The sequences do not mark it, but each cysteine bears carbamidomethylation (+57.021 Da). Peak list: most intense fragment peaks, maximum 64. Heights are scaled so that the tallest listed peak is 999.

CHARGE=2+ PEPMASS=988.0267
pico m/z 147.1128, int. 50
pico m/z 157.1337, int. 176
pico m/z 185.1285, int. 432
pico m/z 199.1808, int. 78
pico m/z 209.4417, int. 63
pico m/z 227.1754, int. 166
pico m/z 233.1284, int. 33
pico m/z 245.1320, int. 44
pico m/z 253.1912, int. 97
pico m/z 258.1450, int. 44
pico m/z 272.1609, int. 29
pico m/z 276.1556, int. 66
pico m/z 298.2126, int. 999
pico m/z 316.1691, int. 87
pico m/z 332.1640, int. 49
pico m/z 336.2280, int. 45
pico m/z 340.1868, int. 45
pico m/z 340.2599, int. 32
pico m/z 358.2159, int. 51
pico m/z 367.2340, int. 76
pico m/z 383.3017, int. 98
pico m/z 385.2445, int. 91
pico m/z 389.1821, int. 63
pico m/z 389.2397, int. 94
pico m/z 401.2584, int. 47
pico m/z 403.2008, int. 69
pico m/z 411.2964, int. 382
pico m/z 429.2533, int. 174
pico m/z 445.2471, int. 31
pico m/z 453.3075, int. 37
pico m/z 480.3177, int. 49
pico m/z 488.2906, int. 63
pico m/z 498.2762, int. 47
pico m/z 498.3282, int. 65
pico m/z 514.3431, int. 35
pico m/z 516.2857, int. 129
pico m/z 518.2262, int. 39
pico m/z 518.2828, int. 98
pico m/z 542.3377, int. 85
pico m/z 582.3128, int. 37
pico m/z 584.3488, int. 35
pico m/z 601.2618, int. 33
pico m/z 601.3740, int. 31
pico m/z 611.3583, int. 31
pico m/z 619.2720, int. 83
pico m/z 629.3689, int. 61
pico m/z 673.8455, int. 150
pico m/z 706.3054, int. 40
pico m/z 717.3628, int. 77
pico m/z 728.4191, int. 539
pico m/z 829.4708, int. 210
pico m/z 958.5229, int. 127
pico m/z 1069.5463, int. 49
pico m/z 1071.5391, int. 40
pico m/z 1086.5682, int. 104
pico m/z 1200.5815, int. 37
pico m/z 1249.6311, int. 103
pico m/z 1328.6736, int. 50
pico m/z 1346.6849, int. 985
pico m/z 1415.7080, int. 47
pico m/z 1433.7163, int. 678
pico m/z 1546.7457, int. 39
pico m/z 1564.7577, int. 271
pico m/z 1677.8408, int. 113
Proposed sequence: AIILMSPYQETPIELEK
Estimated probability: 0.99
Alternatives: n/a
Mods: none; Elemental formula: C90H147N19O28S; Explained intensity: 82%; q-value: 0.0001; Neutral mass: 1974.039 Da; Stretches of unproven order: A1-I2, Q9-E10, P12-I13
Fragment assignments: b3 298.21, y11 1346.68, y12 1433.72, y6 728.42, b2 185.13, b4 411.30, y13 1564.76, y7 829.47, a2 157.13, internal II 227.18, y11++ 673.85, y14 1677.84, y9 1086.57, y10 1249.63, a4 383.30, y4 518.28, y3 389.24, b5 542.34, internal PYQET 619.27, internal II-CO 199.18, y12++ 717.36, y2 276.16, internal PYQ 389.18, b6 629.37, internal ILM 358.22, y1 147.11, y11-H2O 1328.67, internal LMS 332.16, y9-NH3 1069.55, y12-H2O 1415.71, internal PIE 340.19, internal LM 245.13, y2-H2O 258.15, internal PYQE 518.23, y13-H2O 1546.75, internal PIELE 582.31, a5 514.34, internal IIL 340.26, internal ILMS 445.25, b6-H2O 611.36, a6 601.37

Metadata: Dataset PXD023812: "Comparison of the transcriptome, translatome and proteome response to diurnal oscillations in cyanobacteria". Source species: Synechocystis sp. PCC 6803 substr. GT-I. Conditions of this sample: strain: PCC 6803 substrain GT-I; material: cells; medium: BG-11; setting: turbidostat photobioreactor, artificial day-night light regime, 7% CO2. Peptides were generated by digestion with trypsin. Instrument: Q Exactive HF, HCD.